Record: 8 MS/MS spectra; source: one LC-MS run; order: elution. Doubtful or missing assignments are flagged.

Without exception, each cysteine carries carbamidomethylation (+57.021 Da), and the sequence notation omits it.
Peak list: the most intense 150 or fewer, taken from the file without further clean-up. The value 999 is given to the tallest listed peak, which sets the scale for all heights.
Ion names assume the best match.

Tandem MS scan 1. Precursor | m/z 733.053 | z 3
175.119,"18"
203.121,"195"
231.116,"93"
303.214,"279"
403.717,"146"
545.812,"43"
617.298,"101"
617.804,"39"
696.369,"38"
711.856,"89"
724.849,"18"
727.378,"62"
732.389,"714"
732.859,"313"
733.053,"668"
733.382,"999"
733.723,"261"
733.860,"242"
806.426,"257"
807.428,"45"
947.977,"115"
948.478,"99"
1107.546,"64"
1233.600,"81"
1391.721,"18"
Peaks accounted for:
ion	m/z
y1 +R	175.119
y2 +K	303.214
y7	806.426
y7^2	403.717
y10^2 +GVK	545.812
b9	1107.546
b12 +GVK	1391.721
b12^2	696.369
b17^2	947.977
p-NH3^3	727.378
p^3	733.053
p^3 13C	733.382
p^3 13C2	733.723
y7 13C	807.428
b17^2 13C	948.478
Sequence: IEVHLRDEN[+0.9840]GVKPGPHDKR
Chance of being right: 0.60

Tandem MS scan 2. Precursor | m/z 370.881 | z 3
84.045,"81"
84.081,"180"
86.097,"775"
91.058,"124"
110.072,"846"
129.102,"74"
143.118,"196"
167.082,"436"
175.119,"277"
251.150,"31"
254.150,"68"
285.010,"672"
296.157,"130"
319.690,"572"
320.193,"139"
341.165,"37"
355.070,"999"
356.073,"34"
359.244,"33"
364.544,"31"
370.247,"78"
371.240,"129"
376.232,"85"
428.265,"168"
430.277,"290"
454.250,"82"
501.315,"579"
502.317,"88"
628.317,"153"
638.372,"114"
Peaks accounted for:
ion	m/z
y1 +R	175.119
y3 +AL	359.244
y4 +A	430.277
y5 +A	501.315
y6 +H	638.372
y6^2	319.690
y7^2 +L	376.232
b3-H2O	341.165
b4-H2O	454.250
b5-H2O^2	296.157
p-H2O^3	364.544
LH internal	251.150
imm Q-NH3	84.045
imm L/I	86.097
imm H	110.072
y6^2 13C	320.193
y5 13C	502.317
Sequence: QMVLHAAALR at M+1
Chance of being right: 0.99
Modified residues: none
Matched intensity: 56%

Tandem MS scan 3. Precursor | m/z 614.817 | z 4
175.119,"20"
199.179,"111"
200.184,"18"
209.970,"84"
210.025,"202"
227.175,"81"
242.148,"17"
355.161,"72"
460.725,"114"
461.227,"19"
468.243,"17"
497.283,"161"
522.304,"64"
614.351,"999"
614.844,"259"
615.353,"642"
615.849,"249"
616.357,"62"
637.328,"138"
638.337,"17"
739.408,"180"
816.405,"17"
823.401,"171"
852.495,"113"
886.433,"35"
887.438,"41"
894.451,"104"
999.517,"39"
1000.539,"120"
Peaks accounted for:
ion	m/z
y1 +R	175.119
y4 +ALY	522.304
y5 +D	637.328
y7 +GE	823.401
y8^2 +P	460.725
b2 +QI	242.148
y8^2 13C	461.227
y5 13C	638.337
Sequence: QILLLAQKNPADDDPGEDALYR at M+1
Chance of being right: 0.90
Modified residues: none
Matched intensity: 13%

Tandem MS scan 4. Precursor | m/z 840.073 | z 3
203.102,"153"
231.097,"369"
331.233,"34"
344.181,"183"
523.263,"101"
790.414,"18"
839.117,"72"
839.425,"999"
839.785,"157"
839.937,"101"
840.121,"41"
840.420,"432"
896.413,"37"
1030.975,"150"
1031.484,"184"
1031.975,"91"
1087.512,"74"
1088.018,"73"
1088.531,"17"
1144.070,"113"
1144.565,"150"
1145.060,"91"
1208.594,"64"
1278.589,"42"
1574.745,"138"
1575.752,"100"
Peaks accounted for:
ion	m/z
y7	896.413
y11	1278.589
y14 +PQA	1574.745
y18^2	1030.975
y19^2 +I	1087.512
y20^2 +L	1144.070
y21^2 +E	1208.594
b2 +TE	231.097
b3 +L	344.181
a2	203.102
y18^2 13C	1031.484
y19^2 13C	1088.018
y20^2 13C	1144.565
y20^2 13C2	1145.060
y14 13C	1575.752
Sequence: TELIFMAHPQAPDVATQEAEYR at M+1
Chance of being right: 0.90
Modified residues: none
Matched intensity: 48%

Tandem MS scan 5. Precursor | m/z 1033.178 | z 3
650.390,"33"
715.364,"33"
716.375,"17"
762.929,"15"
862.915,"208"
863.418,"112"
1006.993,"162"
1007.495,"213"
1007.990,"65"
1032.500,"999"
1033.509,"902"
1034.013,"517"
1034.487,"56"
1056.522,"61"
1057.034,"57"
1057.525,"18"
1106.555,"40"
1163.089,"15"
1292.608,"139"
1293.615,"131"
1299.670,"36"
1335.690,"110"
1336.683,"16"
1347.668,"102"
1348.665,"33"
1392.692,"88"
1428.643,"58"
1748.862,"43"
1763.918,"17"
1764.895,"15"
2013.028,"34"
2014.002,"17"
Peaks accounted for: none made
Sequence: unassigned

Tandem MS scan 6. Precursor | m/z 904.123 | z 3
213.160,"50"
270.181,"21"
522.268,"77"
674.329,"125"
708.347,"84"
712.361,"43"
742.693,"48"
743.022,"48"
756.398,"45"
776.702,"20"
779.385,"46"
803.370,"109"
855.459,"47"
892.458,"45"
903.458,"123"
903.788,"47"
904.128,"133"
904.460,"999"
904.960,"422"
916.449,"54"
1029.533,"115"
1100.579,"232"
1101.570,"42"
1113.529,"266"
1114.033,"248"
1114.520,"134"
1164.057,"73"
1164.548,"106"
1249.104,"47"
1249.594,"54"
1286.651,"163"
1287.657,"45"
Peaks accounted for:
ion	m/z
y19^2	1113.529
y20^2 +T	1164.057
y22^2 +GI	1249.104
b2 +LV	213.160
b3 +G	270.181
p^3	903.788
p^3 13C	904.128
y19^2 13C	1114.033
y20^2 13C	1164.548
y22^2 13C	1249.594
Sequence: LVGITPAMKEGSDLVDFSERYPER at M+1
Chance of being right: 0.60

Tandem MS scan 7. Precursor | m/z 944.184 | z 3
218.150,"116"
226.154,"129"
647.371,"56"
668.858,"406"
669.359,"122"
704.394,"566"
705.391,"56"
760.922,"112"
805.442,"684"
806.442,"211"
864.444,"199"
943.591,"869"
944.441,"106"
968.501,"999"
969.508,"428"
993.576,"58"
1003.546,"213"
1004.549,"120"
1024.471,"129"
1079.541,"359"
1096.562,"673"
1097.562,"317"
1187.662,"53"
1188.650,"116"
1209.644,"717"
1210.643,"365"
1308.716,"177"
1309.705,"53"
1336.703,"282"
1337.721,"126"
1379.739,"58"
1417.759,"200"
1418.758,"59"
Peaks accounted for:
ion	m/z
y2 +AK	218.150
y7	647.371
y8 +G	704.394
y9 +T	805.442
y10 +Y	968.501
y11 +Q	1096.562
y12 +L	1209.644
y13 +V	1308.716
y14 +A	1379.739
b10	993.576
b13 +LDD	1336.703
b13^2	668.858
b15^2 +IA	760.922
y11-NH3	1079.541
b19-H2O^2	1003.546
PK internal	226.154
b13^2 13C	669.359
y8 13C	705.391
y9 13C	806.442
y10 13C	969.508
y11 13C	1097.562
y12 13C	1210.643
Sequence: GLSPKPVSLNLDDIAVLQYTGGTTGLAK at M+2
Chance of being right: 0.90
Modified residues: none
Matched intensity: 78%

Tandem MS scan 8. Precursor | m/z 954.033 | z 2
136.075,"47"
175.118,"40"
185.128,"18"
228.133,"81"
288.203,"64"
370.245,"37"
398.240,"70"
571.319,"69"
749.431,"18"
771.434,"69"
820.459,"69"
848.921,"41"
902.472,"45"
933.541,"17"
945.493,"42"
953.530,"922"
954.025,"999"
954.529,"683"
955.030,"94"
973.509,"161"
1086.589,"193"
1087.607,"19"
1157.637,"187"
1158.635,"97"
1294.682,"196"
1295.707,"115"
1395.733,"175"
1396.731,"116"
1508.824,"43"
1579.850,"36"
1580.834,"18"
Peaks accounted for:
ion	m/z
y1 +R	175.118
y2 +I	288.203
y5 +GPE	571.319
y7 +SL	771.434
y8 +M	902.472
y9 +A	973.509
y10 +L	1086.589
y11 +A	1157.637
y12 +H	1294.682
y13 +T	1395.733
y14 +L	1508.824
y15 +A	1579.850
b3 +GGL	228.133
b5 +VA	398.240
b8 +LTH	749.431
b9 +A	820.459
b10 +L	933.541
a5	370.245
p^2	953.530
AL internal	185.128
p^2 13C	954.025
p^2 13C2	954.529
p^2 13C3	955.030
y11 13C	1158.635
y13 13C	1396.731
Sequence: GGLVALTHALAMSLGPEIR at M+1
Chance of being right: 0.99
Modified residues: none
Matched intensity: 94%

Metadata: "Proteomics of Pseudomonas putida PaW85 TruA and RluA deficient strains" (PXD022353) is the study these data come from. The material is from Pseudomonas putida KT2440. The protein sample was treated with trypsin for digestion. These spectra were measured on LTQ Orbitrap XL.